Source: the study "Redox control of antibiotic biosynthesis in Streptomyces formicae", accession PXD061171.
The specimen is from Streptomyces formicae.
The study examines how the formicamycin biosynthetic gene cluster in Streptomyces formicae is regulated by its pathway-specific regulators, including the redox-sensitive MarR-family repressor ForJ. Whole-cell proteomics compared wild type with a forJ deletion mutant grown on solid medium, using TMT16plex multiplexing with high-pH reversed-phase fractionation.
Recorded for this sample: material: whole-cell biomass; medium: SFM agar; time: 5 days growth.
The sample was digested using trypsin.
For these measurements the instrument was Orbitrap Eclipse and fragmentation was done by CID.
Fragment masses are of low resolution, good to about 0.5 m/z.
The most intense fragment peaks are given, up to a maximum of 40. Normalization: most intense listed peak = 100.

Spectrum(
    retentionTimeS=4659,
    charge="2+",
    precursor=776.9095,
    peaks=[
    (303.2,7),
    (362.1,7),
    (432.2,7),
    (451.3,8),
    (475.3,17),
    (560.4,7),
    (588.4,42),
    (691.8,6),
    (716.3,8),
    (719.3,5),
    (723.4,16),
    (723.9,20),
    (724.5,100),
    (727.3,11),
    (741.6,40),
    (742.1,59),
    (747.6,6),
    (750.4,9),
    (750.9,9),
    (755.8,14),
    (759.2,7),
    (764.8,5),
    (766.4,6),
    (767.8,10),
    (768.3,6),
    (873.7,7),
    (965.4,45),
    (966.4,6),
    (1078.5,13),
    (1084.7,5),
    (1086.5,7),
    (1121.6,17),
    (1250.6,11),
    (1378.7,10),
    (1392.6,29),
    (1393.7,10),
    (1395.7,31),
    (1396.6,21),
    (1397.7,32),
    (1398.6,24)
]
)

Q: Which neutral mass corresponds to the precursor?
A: Result 1551.804 Da; calc: (m/z − 1.00728) × 2.

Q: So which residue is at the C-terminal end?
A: That is arginine (R).

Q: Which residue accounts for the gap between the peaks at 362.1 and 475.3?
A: For a gap of 113.2, the match is leucine or isoleucine (L/I), with residue mass 113.1.

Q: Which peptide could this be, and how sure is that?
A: (+304.21)-GLLPC(+57.02)FEEGAR
Certainty: 99%
Close rivals: none

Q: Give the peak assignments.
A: y8 at 965.4, b3 at 588.4, b7 at 1121.6, b2 at 475.3, y9 at 1078.5, b8 at 1250.6, b10 at 1378.7, prec-18(2+) at 767.8, b1 at 362.1, y3 at 303.2, a3 at 560.4, y4 at 432.2, y8 13C at 966.4

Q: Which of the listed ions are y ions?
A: y3, y4, y8 and y9.

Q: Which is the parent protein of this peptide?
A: Periplasmic aromatic aldehyde oxidoreductase, molybdenum binding subunit YagR (KY5_0465c, A0A291Q1S9), residues 403 to 413.